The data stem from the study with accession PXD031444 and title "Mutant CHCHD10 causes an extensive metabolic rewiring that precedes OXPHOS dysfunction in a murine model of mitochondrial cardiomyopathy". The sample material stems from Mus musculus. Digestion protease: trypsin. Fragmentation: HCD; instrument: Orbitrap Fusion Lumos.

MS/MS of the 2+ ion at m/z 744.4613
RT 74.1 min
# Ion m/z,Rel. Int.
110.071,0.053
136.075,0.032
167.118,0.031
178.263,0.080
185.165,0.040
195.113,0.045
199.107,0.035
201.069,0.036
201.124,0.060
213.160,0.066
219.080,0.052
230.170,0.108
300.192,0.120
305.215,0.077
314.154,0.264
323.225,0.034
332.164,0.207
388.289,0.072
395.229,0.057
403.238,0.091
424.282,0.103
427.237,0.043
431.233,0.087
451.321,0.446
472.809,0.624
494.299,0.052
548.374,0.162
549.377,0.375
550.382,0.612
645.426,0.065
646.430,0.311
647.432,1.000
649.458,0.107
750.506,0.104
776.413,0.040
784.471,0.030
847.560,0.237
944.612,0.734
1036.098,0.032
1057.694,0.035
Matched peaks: y1 +K[+304.2071] 451.321, y3 +VV 649.458, y4 +T 750.506, y5 +P 847.560, y5++ 424.282, y6 +P 944.612, y6++ 472.809, y7 +L 1057.694, b2 +MS 219.080, b3 +L 332.164, b4 +V 431.233, b2-H2O 201.069, b3-H2O 314.154, a4 403.238, internal PP-CO 167.118, internal LV-CO 185.165, internal PP 195.113, internal PT 199.107, internal SL 201.124, internal LV 213.160, internal SLV 300.192, internal PPTV 395.229, internal PPTVV 494.299, intact tag 305.215
What it could be:
1) MSLVLPPTVVK[+304.2071] (near certain)
Chemical formula: C63[13C]7H123N13[15N]2O17S
Calculated mass: 1486.9118 Da
Share of listed intensity explained: 55%
Bonds covered: 8 of 10
Order not shown by the fragments: M1-S2